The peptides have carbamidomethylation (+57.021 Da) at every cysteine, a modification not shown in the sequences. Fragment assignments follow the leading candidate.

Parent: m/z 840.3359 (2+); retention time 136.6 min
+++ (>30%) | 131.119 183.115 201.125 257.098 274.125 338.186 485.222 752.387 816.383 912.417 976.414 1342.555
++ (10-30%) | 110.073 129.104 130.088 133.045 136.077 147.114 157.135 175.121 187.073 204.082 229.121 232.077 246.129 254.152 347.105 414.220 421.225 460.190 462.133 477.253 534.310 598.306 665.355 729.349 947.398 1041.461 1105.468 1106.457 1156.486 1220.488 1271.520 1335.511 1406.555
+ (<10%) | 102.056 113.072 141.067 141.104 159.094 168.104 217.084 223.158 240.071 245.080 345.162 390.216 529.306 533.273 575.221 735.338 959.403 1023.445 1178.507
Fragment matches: 175.12 y1 +R, 338.19 y2 +Y, 485.22 y3 +M[+15.9949], 598.31 y4 +L, 729.35 y5 +M, 816.38 y6 +S, 976.41 y7 +C, 1105.47 y8 +E, 1220.49 y9 +D, 1335.51 y10 +D, 1406.56 y11 +A, 274.13 b2 +LC, 345.16 b3 +A, 460.19 b4 +D, 575.22 b5 +D, 421.23 y3-CH4SO, 534.31 y4-CH4SO, 665.36 y5-CH4SO, 752.39 y6-CH4SO, 912.42 y7-CH4SO, 1041.46 y8-CH4SO, 1156.49 y9-CH4SO, 1271.52 y10-CH4SO, 1342.56 y11-CH4SO, 246.13 a2, 347.11 internal CAD, 462.13 internal CADD, 102.06 imm E, 133.05 imm C(cam), 136.08 imm Y
Leading candidate: LCADDECSMLM[+15.9949]YR - 99%
Modified residues: oxidation on M11 | Formula: C66H106N18O25S4 | Theoretical neutral mass: 1678.6459 Da | Mass error: +6.7 ppm | Share of listed intensity explained: 57% | Protein: Transport and Golgi organization protein 1 homolog (MIA3, Q5JRA6) | Location: 37-49 | Organism: Homo sapiens

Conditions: The sample comes from Homo sapiens. Sample details: material: cell line. Protein cleavage by trypsin. Fragmentation type: HCD.